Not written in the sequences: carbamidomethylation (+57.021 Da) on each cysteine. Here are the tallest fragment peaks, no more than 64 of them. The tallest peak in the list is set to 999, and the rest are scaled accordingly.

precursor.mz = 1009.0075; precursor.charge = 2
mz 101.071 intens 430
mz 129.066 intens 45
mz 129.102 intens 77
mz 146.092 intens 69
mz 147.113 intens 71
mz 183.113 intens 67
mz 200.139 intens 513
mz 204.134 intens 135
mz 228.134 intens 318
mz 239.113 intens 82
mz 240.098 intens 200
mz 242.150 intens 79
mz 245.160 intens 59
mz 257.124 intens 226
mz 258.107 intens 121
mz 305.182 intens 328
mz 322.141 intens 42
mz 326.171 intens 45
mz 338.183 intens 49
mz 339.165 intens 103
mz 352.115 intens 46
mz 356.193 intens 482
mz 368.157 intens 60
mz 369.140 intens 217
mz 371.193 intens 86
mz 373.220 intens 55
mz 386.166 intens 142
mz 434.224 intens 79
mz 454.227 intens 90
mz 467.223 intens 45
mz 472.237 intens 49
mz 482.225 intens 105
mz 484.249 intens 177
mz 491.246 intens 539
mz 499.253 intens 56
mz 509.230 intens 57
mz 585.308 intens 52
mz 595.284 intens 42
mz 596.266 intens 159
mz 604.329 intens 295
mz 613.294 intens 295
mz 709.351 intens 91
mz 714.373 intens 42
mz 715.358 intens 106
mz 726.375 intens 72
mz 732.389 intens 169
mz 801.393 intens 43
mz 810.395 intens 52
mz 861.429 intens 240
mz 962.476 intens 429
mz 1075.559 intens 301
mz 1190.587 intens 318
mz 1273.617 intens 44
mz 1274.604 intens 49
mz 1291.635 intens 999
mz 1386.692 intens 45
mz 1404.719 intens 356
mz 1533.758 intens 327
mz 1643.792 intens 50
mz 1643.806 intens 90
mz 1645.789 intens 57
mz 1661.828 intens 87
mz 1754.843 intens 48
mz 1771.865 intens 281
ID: NLQQEITDLTEQLGETGK
Estimated confidence: 99%
Mods: none; Formula: C84H141N23O34; Calculated monoisotopic mass: 2016.0011 Da; Precursor error: -0.3 ppm; Share of listed intensity explained: 88%; Source protein: Myosin heavy chain, fast skeletal muscle (myhb, F1QVX3); Protein's organism: Danio rerio; Order not fixed by the main ion series: N1-L2
Matched peaks:
  1291.635 y12
  491.246 y5
  200.139 a2
  356.193 b3
  101.071 immonium Q
  962.476 y9
  1404.719 y13
  305.182 y3
  1533.758 y14
  228.134 b2
  1190.587 y11
  1075.559 y10
  613.294 b5
  604.329 y6
  1771.865 y16-H2O
  861.429 y8
  257.124 int(QQ)
  240.098 int(QE-H2O)
  484.249 b4
  732.389 y7
  596.266 b5-NH3
  386.166 int(QQE)
  204.134 y2
  258.107 int(QE)
  715.358 y7-NH3
  339.165 b3-NH3
  709.351 b6-NH3
  1643.806 y15-H2O
  1661.828 y15
  371.193 int(QEI)
  242.150 int(LQ)
  434.224 y4
  129.102 y1-H2O
  726.375 b6
  147.113 y1
  368.157 int(QQE-H2O)
  499.253 int(LQQE)
  810.395 b7-NH3
  472.237 int(QEIT)
  338.183 b3-H2O
  1274.604 y12-NH3
  467.223 b4-NH3
  1273.617 y12-H2O
  595.284 b5-H2O
  714.373 y7-H2O

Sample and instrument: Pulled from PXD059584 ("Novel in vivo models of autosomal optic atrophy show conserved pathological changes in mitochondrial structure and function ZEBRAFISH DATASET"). The analysed material came from Danio rerio. Recorded for this sample: material: larval heads. Proteolysis: trypsin. Recorded on Q Exactive. The peak lists were processed by MaxQuant, which moves fragments of known charge to their 1+ m/z.